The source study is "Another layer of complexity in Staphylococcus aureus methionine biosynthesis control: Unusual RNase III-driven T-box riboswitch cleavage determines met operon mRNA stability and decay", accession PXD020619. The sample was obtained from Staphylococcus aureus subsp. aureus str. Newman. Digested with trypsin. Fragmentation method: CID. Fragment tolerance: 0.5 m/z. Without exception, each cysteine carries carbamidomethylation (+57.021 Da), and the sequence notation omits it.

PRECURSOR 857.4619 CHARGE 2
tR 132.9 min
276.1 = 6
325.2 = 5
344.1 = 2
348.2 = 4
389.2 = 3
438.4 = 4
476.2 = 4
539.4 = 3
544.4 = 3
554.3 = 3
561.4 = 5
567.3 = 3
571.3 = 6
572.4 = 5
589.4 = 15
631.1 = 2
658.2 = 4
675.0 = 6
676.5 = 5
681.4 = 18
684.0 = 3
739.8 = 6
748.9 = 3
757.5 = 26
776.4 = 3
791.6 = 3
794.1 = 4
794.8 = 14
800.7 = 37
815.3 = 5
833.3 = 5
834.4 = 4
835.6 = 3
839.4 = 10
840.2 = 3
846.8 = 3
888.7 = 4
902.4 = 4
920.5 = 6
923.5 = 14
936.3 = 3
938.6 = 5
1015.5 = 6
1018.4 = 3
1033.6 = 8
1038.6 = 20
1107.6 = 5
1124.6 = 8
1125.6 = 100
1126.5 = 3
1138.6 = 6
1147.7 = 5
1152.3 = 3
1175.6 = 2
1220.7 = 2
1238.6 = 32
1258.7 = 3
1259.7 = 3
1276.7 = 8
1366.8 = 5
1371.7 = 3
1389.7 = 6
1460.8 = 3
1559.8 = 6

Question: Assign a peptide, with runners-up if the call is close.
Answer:
1. SIFQISDEINELAVK(+8.01) (99%)

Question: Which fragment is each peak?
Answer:
| m/z | ion |
|---|---|
| 1125.6 | y10 |
| 1238.6 | y11 |
| 757.5 | y13(2+) |
| 1038.6 | y9 |
| 681.4 | y6 |
| 589.4 | b5 |
| 794.8 | y7 |
| 923.5 | y8 |
| 1276.7 | b11 |
| 1033.6 | b9 |
| 920.5 | b8 |
| 571.3 | b5-H2O |
| 1559.8 | b14 |
| 1389.7 | b12 |
| 1015.5 | b9-H2O |
| 1107.6 | y10-H2O |
| 1366.8 | y12 |
| 561.4 | a5 |
| 676.5 | b6 |
| 325.2 | y3 |
| 1147.7 | b10 |
| 476.2 | b4 |
| 902.4 | b8-H2O |
| 438.4 | y4 |
| 348.2 | b3 |
| 1371.7 | b12-H2O |
| 567.3 | y5 |
| 776.4 | y7-H2O |
| 1460.8 | b13 |
| 1258.7 | b11-H2O |
| 684.0 | y12(2+) |
| 1126.5 | y10 iso1 |
| 1220.7 | y11-H2O |

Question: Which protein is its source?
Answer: Dihydrolipoyllysine-residue acetyltransferase component of pyruvate dehydrogenase complex (pdhC, Q59821), residues 316 to 330.

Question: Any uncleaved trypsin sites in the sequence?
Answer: No missed sites.

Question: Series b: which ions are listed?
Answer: b3, b4, b5, b6, b8, b9, b10, b11, b12, b13 and b14.